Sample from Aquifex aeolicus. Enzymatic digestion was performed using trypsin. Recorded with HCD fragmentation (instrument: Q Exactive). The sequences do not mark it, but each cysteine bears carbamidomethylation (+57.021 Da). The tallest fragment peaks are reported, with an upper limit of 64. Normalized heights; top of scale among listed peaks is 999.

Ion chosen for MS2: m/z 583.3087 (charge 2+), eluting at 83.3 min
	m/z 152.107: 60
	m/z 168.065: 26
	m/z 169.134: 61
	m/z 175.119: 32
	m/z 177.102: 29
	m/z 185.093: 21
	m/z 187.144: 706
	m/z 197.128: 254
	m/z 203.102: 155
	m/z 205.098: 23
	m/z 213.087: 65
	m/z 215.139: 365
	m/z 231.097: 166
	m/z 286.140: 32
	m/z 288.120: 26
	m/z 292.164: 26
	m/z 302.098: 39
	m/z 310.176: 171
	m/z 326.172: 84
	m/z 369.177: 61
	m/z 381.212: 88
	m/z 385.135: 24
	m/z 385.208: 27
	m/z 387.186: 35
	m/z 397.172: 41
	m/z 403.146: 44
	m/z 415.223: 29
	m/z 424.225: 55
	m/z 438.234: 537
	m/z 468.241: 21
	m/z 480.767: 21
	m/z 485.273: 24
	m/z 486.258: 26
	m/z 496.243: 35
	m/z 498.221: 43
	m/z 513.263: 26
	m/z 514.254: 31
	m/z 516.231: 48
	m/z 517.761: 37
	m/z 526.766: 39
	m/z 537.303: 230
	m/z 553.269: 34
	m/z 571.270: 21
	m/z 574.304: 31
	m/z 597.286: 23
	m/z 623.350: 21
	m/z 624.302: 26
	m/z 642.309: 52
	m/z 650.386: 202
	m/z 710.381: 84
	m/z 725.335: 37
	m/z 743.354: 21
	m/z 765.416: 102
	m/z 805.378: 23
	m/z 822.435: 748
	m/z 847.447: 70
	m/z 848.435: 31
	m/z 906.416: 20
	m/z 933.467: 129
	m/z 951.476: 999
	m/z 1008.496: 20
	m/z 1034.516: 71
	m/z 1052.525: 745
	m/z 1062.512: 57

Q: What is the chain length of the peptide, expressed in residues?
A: A total of 11 residues.

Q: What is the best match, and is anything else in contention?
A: ITEGDLVGAYK (near certain)

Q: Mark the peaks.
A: a2 187.144; b2-18 197.128; int(TE-28) 203.102; int(TE-18) 213.087; b2 215.139; int(TE) 231.097; int(GDL) 286.140; int(TEG) 288.120; y2-18 292.164; int(EGD) 302.098; y2 310.176; b3-18 326.172; y3 381.212; int(GDLV) 385.208; int(TEGD) 403.146; y4 438.234; b5-18 498.221; b5 516.231; y10-18^2+ 517.761; y10^2+ 526.766; y5 537.303; precursor-18^2+ 574.304; y6 650.386; y7 765.416; y8 822.435; y9-18 933.467; y9 951.476; y10-18 1034.516; y10 1052.525

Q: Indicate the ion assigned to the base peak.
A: m/z 951.476 = y9; the last 9 residues (EGDLVGAYK), charge 1+.

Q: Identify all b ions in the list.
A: b2 and b5.